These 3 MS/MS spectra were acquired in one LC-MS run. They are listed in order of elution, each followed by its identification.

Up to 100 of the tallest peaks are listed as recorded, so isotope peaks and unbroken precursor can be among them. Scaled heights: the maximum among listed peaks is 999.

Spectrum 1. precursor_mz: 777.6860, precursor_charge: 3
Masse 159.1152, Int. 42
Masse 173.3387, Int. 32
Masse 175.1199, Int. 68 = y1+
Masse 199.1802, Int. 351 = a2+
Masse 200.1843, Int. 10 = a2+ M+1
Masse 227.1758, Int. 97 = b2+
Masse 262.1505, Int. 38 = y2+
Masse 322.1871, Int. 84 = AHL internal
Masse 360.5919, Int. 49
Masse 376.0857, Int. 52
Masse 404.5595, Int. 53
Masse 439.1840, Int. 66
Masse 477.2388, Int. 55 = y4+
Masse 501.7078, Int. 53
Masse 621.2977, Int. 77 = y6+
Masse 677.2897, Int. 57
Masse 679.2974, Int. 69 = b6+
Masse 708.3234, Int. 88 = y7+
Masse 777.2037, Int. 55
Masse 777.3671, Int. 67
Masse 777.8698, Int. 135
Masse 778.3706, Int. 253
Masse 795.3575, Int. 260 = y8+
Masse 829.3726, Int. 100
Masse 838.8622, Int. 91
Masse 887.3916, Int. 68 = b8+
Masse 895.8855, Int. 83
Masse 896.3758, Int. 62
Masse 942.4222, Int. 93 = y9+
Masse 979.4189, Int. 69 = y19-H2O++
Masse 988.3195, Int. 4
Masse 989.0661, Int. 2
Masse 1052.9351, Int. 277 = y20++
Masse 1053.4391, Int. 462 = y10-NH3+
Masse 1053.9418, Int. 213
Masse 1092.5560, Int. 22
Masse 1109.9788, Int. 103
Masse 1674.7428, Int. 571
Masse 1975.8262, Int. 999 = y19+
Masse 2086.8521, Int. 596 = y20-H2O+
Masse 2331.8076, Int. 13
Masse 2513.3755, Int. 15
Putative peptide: LLEGEDAHLSSSQFSSGSQSSR and a sodium ion in place of a proton (+21.982 Da), position not fixed by the fragments (high)

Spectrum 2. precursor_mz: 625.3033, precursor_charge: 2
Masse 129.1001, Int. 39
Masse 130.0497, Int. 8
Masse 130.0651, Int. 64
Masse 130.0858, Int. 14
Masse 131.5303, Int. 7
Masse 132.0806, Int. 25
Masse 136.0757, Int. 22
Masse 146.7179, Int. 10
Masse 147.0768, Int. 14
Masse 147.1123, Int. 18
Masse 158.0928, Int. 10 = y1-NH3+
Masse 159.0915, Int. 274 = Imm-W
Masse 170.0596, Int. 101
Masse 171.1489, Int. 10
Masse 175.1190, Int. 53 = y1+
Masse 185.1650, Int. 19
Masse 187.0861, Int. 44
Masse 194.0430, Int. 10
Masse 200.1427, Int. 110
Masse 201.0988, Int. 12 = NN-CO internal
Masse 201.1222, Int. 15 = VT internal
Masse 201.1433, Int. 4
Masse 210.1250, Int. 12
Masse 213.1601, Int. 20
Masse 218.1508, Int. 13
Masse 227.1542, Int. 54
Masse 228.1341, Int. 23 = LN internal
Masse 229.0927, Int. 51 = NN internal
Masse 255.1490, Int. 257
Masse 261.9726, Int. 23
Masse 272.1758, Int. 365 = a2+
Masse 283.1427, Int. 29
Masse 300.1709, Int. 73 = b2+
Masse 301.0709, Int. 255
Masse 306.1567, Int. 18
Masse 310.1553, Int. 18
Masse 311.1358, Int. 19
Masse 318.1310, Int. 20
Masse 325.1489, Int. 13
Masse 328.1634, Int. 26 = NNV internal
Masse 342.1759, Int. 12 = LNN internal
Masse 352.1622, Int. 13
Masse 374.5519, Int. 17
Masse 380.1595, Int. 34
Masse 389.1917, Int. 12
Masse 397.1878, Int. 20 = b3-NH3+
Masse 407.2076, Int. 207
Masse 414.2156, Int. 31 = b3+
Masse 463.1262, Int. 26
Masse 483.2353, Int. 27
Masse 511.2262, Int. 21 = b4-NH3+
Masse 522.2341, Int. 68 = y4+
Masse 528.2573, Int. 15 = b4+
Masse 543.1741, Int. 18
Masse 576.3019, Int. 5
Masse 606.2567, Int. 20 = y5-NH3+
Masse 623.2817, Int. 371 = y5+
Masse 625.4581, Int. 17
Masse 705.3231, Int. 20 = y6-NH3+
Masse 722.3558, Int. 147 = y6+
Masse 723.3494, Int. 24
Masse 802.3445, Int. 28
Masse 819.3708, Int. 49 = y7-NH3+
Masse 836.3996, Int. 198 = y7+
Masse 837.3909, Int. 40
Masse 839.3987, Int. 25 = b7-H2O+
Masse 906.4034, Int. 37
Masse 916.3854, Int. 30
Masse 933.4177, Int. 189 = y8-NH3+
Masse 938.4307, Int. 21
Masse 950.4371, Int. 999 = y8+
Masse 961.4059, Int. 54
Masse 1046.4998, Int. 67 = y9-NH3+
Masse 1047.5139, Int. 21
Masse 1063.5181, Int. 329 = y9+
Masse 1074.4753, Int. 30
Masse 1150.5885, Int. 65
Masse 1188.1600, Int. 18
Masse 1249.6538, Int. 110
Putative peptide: WLNNVTD[Methyl]AM[Oxidation]R (high)

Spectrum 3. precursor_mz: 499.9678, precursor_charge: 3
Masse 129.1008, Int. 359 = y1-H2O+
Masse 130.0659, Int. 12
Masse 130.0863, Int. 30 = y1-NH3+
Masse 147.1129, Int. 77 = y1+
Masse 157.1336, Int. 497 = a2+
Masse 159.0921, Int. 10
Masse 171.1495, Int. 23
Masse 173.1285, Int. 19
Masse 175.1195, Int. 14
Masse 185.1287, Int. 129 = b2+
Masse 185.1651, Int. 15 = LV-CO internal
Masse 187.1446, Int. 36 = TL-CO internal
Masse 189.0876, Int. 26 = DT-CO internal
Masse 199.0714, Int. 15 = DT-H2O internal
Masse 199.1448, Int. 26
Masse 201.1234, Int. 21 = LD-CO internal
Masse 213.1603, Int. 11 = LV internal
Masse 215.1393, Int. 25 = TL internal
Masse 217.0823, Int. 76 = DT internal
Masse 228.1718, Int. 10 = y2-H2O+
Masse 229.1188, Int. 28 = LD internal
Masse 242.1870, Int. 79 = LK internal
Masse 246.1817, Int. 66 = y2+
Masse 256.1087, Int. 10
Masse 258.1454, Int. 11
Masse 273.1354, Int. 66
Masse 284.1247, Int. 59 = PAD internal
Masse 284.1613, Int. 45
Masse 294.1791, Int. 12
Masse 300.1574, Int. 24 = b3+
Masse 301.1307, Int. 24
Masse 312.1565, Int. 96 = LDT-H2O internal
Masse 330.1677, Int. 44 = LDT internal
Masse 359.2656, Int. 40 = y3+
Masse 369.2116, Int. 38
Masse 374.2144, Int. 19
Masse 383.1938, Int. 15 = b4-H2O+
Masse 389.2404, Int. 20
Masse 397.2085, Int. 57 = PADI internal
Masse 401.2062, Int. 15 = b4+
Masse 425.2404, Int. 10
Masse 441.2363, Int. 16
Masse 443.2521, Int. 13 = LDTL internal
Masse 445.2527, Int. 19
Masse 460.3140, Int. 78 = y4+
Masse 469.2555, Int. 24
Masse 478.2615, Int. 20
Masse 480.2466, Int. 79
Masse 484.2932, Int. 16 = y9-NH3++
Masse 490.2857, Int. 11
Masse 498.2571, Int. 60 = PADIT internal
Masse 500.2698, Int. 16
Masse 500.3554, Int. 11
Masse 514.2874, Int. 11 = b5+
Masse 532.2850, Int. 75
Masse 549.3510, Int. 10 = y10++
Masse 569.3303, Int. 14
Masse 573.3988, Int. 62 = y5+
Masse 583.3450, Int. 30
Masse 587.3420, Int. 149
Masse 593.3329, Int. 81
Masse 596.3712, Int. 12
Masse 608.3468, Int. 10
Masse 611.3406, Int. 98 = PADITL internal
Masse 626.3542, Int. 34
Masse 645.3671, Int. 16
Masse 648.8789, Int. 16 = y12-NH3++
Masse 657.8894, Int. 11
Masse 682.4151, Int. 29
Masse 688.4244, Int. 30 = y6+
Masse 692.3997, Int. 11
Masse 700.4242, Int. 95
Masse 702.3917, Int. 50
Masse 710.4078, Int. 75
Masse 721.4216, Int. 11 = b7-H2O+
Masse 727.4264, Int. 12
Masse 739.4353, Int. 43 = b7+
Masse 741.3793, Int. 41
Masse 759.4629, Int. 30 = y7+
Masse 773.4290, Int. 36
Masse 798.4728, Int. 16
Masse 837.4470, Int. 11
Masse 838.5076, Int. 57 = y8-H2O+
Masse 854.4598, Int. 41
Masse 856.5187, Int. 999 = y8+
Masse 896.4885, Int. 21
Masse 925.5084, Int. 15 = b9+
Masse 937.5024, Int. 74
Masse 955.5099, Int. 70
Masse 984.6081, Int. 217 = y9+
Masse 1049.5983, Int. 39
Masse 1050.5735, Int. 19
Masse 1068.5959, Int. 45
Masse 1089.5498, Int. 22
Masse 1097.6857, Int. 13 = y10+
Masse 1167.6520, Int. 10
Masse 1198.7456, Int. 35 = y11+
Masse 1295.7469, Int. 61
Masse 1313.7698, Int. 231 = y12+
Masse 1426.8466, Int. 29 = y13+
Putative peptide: ALDTLKPADITLVK (very high)

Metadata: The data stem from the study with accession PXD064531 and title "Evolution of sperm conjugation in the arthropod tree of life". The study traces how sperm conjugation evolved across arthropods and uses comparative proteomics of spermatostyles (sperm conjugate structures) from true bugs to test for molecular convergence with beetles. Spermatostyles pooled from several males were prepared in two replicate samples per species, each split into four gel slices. Sample conditions: organism: Lepyronia quadrangularis; material: spermatostyles (pooled from several males); extract: SDS-PAGE gel slice, in-gel tryptic digest; fraction: gel slice 1. Digested with trypsin. The mass spectrometer used for acquisition was Orbitrap Fusion Lumos.